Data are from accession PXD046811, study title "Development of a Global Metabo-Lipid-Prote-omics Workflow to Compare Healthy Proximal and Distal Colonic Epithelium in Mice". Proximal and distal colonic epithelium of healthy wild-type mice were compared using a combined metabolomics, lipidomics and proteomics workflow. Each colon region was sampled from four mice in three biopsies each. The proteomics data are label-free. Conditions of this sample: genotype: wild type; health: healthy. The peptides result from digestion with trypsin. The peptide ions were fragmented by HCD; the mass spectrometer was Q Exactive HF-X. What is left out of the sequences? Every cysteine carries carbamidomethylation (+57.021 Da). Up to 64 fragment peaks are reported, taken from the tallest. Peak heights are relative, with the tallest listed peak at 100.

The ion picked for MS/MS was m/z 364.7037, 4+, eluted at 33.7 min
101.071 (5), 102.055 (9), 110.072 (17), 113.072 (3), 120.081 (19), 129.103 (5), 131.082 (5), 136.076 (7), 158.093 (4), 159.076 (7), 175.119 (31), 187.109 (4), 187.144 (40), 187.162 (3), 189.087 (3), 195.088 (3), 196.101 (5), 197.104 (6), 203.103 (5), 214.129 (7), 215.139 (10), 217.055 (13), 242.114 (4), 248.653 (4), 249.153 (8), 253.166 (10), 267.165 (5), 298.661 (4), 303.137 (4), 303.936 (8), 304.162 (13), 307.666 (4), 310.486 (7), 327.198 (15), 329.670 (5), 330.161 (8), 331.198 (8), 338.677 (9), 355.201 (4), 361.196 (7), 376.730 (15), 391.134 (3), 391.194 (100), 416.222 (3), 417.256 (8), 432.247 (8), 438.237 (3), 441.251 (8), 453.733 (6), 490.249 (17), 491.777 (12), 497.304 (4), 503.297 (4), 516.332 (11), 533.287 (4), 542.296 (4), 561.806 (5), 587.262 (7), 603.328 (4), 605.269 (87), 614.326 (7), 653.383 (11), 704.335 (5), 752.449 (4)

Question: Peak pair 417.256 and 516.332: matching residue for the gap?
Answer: That is a gap of 99.076, so it matches valine (V) (residue mass 99.068).

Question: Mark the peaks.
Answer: 102.055 is immonium E, 110.072 is immonium H, 158.093 is y1-NH3, 175.119 is y1, 187.144 is a2, 215.139 is b2, 327.198 is y5++, 355.201 is b4-H2O, 376.730 is y6++, 417.256 is y3, 432.247 is y7-H2O++, 441.251 is y7++, 491.777 is y8++, 516.332 is y4, 533.287 is y9-H2O++, 542.296 is y9++, 561.806 is y10-H2O++, 653.383 is y5, 704.335 is b7, 752.449 is y6

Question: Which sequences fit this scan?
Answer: TLTGTTEVHVNKR
How sure: 0.99